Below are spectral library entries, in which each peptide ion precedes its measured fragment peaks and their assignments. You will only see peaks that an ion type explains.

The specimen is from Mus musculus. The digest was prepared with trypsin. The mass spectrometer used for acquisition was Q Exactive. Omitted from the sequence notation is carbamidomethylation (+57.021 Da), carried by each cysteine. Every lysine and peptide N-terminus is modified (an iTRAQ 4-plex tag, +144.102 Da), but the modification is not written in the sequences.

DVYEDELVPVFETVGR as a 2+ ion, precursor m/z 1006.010
136.076 (rel. int. 174) imm. Y
169.133 (rel. int. 159) int(VP-28)
175.119 (rel. int. 355) y_1
197.128 (rel. int. 200) int(VP)
260.136 (rel. int. 1000) b_1
277.117 (rel. int. 186) int(FE)
331.209 (rel. int. 372) y_3
359.206 (rel. int. 424) b_2
651.308 (rel. int. 217) b_4
766.338 (rel. int. 586) b_5
895.380 (rel. int. 297) b_6
904.489 (rel. int. 619) y_8
Certainty: 99%

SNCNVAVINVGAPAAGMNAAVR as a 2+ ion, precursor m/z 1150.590
145.108 (rel. int. 42) whole tag
169.097 (rel. int. 34) int(AP)
175.119 (rel. int. 252) y_1
204.147 (rel. int. 39) a_1
214.118 (rel. int. 31) int(NV)
228.135 (rel. int. 29) int(IN)
232.141 (rel. int. 97) b_1
240.134 (rel. int. 76) int(APA)
257.126 (rel. int. 30) int(NAA)
275.081 (rel. int. 45) int(NC)
297.155 (rel. int. 51) int(GAPA)
345.225 (rel. int. 55) y_3
346.184 (rel. int. 105) b_2
374.151 (rel. int. 38) int(CNV)
389.123 (rel. int. 34) int(NCN)
416.263 (rel. int. 115) y_4
445.188 (rel. int. 39) int(CNVA)
478.221 (rel. int. 172) a_3
506.214 (rel. int. 129) b_3
513.280 (rel. int. 45) y_5-17
530.301 (rel. int. 43) y_5
542.241 (rel. int. 43) int(PAAGMN)
592.261 (rel. int. 126) a_4
602.248 (rel. int. 41) b_4-18
603.234 (rel. int. 64) b_4-17
620.258 (rel. int. 1000) b_4
691.332 (rel. int. 312) a_5
702.302 (rel. int. 37) b_5-17
718.365 (rel. int. 83) y_7
719.326 (rel. int. 677) b_5
773.332 (rel. int. 107) b_6-17
789.402 (rel. int. 55) y_8
790.363 (rel. int. 769) b_6
861.437 (rel. int. 71) a_7
871.413 (rel. int. 31) b_7-18
872.405 (rel. int. 31) b_7-17
889.432 (rel. int. 236) b_7
940.471 (rel. int. 75) y_10-17
957.493 (rel. int. 317) y_10
1002.516 (rel. int. 31) b_8
1028.536 (rel. int. 53) y_11
1085.552 (rel. int. 289) y_12
1184.621 (rel. int. 62) y_13
1185.629 (rel. int. 63) y_13 isotope
1281.644 (rel. int. 37) y_14-17
1298.661 (rel. int. 271) y_14
1411.748 (rel. int. 188) y_15
1510.816 (rel. int. 96) y_16
1581.847 (rel. int. 141) y_17
1680.908 (rel. int. 35) y_18
Certainty: 99%

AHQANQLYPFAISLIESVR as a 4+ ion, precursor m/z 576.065
101.071 (rel. int. 65) imm. Q
110.071 (rel. int. 108) imm. H
120.081 (rel. int. 602) imm. F
136.076 (rel. int. 460) imm. Y
145.109 (rel. int. 164) whole tag
158.092 (rel. int. 85) y_1-17
173.128 (rel. int. 155) int(IS-28)
175.119 (rel. int. 322) y_1
183.113 (rel. int. 69) int(IS-18)
201.123 (rel. int. 154) int(IS)
217.133 (rel. int. 301) int(PF-28)
245.128 (rel. int. 273) int(PF)
316.166 (rel. int. 288) int(PFA)
333.675 (rel. int. 64) b_5^2+
361.219 (rel. int. 189) y_3
397.705 (rel. int. 1000) b_6^2+
454.247 (rel. int. 624) b_7^2+
481.264 (rel. int. 70) b_3
490.262 (rel. int. 413) y_4
535.778 (rel. int. 325) b_8^2+
552.301 (rel. int. 73) b_4
603.346 (rel. int. 556) y_5
666.341 (rel. int. 85) b_5
716.430 (rel. int. 209) y_6
794.404 (rel. int. 246) b_6
803.462 (rel. int. 492) y_7
907.488 (rel. int. 265) b_7
916.547 (rel. int. 69) y_8
987.581 (rel. int. 65) y_9
1070.549 (rel. int. 342) b_8
Certainty: 99%